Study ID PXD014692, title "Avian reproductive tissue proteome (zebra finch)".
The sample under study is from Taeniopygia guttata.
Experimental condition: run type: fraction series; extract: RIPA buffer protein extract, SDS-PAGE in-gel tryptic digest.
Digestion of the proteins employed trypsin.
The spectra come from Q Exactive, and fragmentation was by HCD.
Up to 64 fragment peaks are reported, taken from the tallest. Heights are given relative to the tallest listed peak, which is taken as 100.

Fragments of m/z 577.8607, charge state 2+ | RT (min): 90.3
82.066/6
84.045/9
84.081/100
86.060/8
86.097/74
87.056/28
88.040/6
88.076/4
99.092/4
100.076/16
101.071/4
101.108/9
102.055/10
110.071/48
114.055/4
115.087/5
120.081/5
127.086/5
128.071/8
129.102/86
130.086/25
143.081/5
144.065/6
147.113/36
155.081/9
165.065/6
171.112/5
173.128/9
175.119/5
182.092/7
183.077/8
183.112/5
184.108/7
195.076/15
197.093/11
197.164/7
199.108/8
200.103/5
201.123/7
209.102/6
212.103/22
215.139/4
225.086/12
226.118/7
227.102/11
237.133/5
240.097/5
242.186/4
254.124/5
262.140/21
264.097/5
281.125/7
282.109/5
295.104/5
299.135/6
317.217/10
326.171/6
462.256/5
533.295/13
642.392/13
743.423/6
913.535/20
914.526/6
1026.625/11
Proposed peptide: KLGLTPLDGLK
Certainty: very high
Calculated mass: 1153.7071 Da; From protein: TPD52 like 2 (TPD52L2, A0A674GJN1); Residues: 97-107; Taxon: Taeniopygia guttata
Annotated peaks: 147.113 = y1 | 317.217 = y3 | 743.423 = y7 | 913.535 = y9 | 1026.625 = y10 | 242.186 = b2 | 129.102 = y1-H2O | 130.086 = y1-NH3 | 101.108 = a1 | 326.171 = int. PLD | 84.081 = immonium K-NH3 | 86.097 = immonium L/I | 88.040 = immonium D